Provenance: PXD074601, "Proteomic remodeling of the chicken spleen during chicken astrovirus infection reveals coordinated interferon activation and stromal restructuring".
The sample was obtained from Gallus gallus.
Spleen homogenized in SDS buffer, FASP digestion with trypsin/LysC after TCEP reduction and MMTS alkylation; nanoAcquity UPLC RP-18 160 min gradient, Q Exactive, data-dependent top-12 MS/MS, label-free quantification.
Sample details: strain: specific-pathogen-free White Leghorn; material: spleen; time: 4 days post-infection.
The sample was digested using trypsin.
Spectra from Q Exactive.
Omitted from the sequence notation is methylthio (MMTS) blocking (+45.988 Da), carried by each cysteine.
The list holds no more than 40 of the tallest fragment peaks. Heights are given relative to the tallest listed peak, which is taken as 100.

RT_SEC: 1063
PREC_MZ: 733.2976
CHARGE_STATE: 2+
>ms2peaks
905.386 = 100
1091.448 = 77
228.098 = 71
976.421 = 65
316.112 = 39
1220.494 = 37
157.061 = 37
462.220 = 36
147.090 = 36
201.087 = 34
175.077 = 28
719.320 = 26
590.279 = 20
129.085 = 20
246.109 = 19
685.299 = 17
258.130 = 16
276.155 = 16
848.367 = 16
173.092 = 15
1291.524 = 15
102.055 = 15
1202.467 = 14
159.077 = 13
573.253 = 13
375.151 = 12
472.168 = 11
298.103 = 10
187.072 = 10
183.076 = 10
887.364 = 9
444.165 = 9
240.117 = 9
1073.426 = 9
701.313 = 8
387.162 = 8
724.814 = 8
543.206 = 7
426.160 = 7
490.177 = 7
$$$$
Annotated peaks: 102.055 imm. E; 157.061 b2-H2O; 159.077 internal SA; 173.092 internal AE-CO; 183.076 internal AE-H2O; 187.072 internal DA; 201.087 internal AE; 228.098 b3-H2O; 246.109 b3; 276.155 y2; 298.103 internal AED-H2O; 316.112 internal AED; 375.151 b4; 462.220 y4; 472.168 b5-H2O; 490.177 b5; 543.206 b6-H2O; 573.253 y5-NH3; 590.279 y5; 701.313 y6-H2O; 719.320 y6; 848.367 y7; 905.386 y8; 976.421 y9; 1091.448 y10; 1220.494 y11; 1291.524 y12
Suggested sequence: SSAEDAGEEQGEEK
Assignment confidence: confident, 99%
Monoisotopic mass: 1464.5852 Da
Matched intensity: 80%